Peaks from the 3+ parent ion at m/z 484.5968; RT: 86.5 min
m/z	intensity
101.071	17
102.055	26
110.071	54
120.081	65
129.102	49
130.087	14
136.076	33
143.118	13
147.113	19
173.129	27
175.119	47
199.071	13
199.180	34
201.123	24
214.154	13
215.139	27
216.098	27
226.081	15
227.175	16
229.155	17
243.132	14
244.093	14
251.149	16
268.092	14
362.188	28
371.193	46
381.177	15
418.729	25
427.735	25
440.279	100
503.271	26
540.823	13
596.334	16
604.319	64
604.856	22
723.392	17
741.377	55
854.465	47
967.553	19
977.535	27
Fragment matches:
101.07: Q immonium
102.06: E immonium
110.07: H immonium
175.12: y1
199.18: int LI-CO
216.10: a2
226.08: b2-H2O
227.18: int LI
244.09: b2
251.15: int LH
362.19: y6-H2O++
371.19: y6++
418.73: y7-H2O++
427.74: y7++
503.27: y4
540.82: y9++
596.33: y10-NH3++
604.32: y5
604.86: y10++
741.38: y6
854.47: y7
967.55: y8
Assignment: NEQLILHTAWAR - confident
Mods: none
Calculated monoisotopic mass: 1450.7681 Da
Bond coverage: 8 of 11
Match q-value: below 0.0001
Source protein: Myosin XVB (Myo15b, I7HPW8)
Precursor neutral mass: 1450.769 Da

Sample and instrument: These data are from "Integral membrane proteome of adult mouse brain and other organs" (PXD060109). Species: Mus musculus. Experimental condition: genotype: wild type; material: intestine; extract: integral membrane fraction (carbonate-extracted); time: adult. Proteins were proteolysed with trypsin.